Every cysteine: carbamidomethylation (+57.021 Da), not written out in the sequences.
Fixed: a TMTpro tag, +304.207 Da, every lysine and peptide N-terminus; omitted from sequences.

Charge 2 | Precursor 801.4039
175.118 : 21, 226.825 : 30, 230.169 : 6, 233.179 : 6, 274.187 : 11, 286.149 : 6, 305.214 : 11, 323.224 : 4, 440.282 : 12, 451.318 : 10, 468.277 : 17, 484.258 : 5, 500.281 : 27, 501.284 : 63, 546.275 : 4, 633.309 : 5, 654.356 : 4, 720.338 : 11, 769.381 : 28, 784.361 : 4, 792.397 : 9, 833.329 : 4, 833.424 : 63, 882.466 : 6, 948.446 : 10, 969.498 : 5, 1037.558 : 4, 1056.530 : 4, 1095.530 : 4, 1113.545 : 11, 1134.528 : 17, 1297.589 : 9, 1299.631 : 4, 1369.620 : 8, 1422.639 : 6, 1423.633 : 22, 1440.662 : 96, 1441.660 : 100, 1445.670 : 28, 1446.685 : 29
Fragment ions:
833.424	y7+
769.381	b3+
175.118	y1+
468.277	b1+
1134.528	y9+
440.282	a1+
1113.545	b7+
720.338	y6+
305.214	intact tag
948.446	y8+
792.397	precursor-H2O++
286.149	y2-NH3+
882.466	b4+
969.498	b5+
633.309	y5+
546.275	y4+
1056.530	b6+
1095.530	b7-H2O+
654.356	b2+
1299.631	b8+
Top hit: YWDLSSGWQR
Match probability: 0.99
Precursor error: -1.6 ppm
Share of listed intensity explained: 35%
Backbone bonds with an ion: 9 of 9
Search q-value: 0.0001
Residues whose order the peaks leave open: none

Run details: The sample was digested using trypsin. Measured on Orbitrap Fusion Lumos.